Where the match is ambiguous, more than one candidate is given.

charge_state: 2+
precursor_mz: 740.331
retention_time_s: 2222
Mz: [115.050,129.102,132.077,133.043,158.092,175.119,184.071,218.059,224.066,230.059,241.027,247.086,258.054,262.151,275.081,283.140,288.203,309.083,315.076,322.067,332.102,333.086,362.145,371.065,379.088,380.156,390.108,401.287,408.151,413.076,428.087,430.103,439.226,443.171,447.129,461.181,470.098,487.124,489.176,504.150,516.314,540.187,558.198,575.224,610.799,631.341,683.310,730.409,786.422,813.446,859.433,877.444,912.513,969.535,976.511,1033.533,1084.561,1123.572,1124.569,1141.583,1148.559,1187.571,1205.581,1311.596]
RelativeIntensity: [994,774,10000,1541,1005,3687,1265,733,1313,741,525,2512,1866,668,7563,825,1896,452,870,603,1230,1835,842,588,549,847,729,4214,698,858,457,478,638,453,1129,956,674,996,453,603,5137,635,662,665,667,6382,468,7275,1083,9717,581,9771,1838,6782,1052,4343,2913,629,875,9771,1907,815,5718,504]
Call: NC(cam)GDGVM(ox)VDDIIR
Reliability: 99%
PTMs: carbamidomethylation on C2 and oxidation on M7; Formula: C58H98N18O23S2; Theoretical neutral mass: 1478.6494 Da; Matched intensity: 78%; Bonds covered: 12 of 12; Neutral mass: 1478.647 Da
Peak annotations: 877.44 = y7, 1141.58 = y11-CH4SO, 813.45 = y7-CH4SO, 275.08 = b2, 730.41 = y6, 969.54 = y9-CH4SO, 631.34 = y5, 1205.58 = y11, 516.31 = y4, 1033.53 = y9, 401.29 = y3, 175.12 = y1, 1084.56 = y10-CH4SO, 247.09 = a2, 1148.56 = y10, 288.20 = y2, 258.05 = b2-NH3, 912.51 = y8-CH4SO, 333.09 = int C(cam)GD, 133.04 = immonium C(cam), 332.10 = b3, 447.13 = b4, 976.51 = y8, 158.09 = y1-NH3, 487.12 = b5-NH3, 315.08 = b3-NH3, 1187.57 = y11-H2O, 218.06 = int C(cam)G, 390.11 = int C(cam)GDG, 439.23 = y7²⁺, 504.15 = b5, 859.43 = y7-H2O, 430.10 = b4-NH3, 683.31 = y12²⁺

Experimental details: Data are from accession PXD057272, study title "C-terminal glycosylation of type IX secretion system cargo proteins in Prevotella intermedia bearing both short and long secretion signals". The sample comes from Prevotella intermedia ATCC 25611 = DSM 20706. Recorded for this sample: strain: ATCC 25611; medium: brain-heart infusion and tryptic soy broth with hemin, vitamin K and cysteine; time: 24 h growth. Enzyme used for proteolysis: trypsin. MS/MS acquired on Orbitrap Fusion Lumos.